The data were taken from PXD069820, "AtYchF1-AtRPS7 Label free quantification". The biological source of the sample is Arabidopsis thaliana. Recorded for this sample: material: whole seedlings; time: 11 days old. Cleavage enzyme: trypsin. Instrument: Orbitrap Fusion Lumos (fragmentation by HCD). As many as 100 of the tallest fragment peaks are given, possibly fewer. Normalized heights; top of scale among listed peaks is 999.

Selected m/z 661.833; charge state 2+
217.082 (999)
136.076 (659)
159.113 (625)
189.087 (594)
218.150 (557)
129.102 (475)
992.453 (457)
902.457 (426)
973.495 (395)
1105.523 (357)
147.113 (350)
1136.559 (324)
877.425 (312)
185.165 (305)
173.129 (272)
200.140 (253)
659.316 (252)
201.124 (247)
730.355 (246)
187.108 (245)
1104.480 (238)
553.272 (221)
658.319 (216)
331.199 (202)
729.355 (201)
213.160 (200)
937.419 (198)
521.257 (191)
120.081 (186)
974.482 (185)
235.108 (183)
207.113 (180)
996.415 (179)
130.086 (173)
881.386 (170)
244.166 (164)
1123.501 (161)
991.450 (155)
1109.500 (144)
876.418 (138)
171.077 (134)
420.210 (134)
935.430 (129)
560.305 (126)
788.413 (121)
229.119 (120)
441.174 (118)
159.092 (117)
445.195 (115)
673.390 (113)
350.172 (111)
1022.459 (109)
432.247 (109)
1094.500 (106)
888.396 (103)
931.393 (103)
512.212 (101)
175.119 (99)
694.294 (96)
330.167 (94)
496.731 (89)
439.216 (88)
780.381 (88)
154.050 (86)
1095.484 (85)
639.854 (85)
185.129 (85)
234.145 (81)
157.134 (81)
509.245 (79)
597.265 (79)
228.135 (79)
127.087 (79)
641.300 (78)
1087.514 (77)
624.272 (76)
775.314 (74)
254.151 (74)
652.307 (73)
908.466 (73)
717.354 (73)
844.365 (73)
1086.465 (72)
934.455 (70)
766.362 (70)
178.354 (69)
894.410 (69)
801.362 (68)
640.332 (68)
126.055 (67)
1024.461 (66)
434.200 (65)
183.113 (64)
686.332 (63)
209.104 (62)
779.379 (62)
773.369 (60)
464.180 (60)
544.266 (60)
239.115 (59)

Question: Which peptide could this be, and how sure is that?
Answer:
* SVYANDIQTSPK: confident

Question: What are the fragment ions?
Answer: {"129.102": "y1-18", "130.086": "y1-17", "136.076": "imm Y", "147.113": "y1", "159.113": "a2", "187.108": "b2", "244.166": "y2", "331.199": "y3", "350.172": "b3", "432.247": "y4", "464.180": "int. YAND", "560.305": "y5", "673.390": "y6", "788.413": "y7", "902.457": "y8", "973.495": "y9", "1136.559": "y10"}

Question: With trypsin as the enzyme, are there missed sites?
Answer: There are none.